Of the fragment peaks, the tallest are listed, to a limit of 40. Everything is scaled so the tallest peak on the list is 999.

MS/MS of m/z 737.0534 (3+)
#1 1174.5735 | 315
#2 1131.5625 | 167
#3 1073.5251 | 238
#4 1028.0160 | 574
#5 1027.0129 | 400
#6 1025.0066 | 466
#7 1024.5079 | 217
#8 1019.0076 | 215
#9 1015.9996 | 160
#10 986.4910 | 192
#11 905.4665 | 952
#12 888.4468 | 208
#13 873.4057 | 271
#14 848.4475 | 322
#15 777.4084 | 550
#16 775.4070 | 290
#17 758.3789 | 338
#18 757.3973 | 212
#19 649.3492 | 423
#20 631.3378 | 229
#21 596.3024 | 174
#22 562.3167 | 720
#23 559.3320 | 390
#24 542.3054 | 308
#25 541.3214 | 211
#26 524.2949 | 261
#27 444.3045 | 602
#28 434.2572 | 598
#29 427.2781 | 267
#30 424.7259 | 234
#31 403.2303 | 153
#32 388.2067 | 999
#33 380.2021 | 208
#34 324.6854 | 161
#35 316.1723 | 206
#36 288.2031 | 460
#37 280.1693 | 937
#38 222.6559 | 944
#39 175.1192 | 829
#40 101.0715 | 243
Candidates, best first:
1. (+304.21)-EQSQAGLTSLDTDDRLR (0.99)
Modifications: a TMTpro tag on the N-terminus
Molecular formula: C84[13C]7H154N26[15N]2O35
Theoretical neutral mass: 2208.1307 Da
Error: +3.5 ppm
Source protein: 2-oxo-4-hydroxy-4-carboxy-5-ureidoimidazoline decarboxylase (Urad, Q283N4)
Protein positions: 87-103
Species: Mus musculus
Neutral mass: 2208.138 Da
Residues whose order the peaks leave open: T8-D11, T12-D13
Ions assigned: 101.0715 = immonium Q, 175.1192 = y1, 222.6559 = y3²⁺, 280.1693 = y4²⁺, 288.2031 = y2, 388.2067 = y6²⁺, 427.2781 = y3-NH3, 434.2572 = b1, 444.3045 = y3, 541.3214 = y4-H2O, 542.3054 = y4-NH3, 559.3320 = y4, 562.3167 = b2, 596.3024 = y10²⁺, 631.3378 = b3-H2O, 649.3492 = b3, 757.3973 = y6-H2O, 758.3789 = y6-NH3, 775.4070 = y6, 777.4084 = b4, 848.4475 = b5, 873.4057 = y7-NH3, 888.4468 = y16²⁺, 905.4665 = b6, 986.4910 = y8-NH3, 1073.5251 = y9-NH3, 1174.5735 = y10-NH3

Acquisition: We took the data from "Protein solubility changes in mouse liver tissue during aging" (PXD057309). The biological material was derived from Mus musculus. The sample: run type: fraction series; material: liver; fraction: 15. The digesting enzyme was trypsin. Acquisition details: instrument Orbitrap Exploris 480, fragmentation HCD.